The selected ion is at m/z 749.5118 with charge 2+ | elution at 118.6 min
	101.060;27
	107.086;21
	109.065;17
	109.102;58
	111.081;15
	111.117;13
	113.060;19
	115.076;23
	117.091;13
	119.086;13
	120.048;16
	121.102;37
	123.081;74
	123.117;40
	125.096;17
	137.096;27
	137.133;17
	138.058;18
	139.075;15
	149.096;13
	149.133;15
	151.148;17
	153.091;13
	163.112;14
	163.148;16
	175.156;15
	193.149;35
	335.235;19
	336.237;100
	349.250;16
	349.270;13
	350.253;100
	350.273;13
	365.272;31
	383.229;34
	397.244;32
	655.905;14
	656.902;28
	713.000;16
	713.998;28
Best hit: unidentified
Precursor neutral mass: 1497.009 Da

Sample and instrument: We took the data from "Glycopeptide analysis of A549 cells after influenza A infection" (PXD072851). Sample details: organism: Homo sapiens; influenza A virus; strain: A549; material: cells; fraction: F14. The digest was prepared with trypsin. Spectra were acquired by HCD fragmentation.